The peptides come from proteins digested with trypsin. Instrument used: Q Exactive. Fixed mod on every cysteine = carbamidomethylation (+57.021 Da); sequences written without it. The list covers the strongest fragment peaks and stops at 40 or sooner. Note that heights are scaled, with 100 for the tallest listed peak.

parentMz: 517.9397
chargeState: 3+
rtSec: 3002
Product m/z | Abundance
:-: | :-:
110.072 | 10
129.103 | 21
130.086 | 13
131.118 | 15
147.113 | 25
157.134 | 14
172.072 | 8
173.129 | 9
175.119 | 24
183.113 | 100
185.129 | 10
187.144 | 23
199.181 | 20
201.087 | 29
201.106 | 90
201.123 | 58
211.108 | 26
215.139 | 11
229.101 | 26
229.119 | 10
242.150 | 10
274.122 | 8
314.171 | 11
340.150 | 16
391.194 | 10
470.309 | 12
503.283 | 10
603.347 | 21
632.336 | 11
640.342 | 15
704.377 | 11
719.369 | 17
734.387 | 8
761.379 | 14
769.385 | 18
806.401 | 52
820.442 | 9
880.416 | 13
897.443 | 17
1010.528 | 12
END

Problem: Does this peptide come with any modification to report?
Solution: Nope.

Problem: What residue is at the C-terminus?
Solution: Lysine [K].

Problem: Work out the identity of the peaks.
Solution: a2 = 201.123; b2-H2O = 211.108; y1 = 147.113; y1-H2O = 129.103; y6 = 769.385; y7 = 897.443; b3-H2O = 340.150; y5 = 640.342; y7-NH3 = 880.416; y1-NH3 = 130.086; y8 = 1010.528; internal EAL = 314.171; y4 = 503.283; Imm-H = 110.072; b2 = 229.119

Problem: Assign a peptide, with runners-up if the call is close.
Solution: EVEALIQEHEQVK
Confidence: 99%
Other candidates: n/a

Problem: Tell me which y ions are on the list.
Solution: y1, y4, y5, y6, y7 and y8.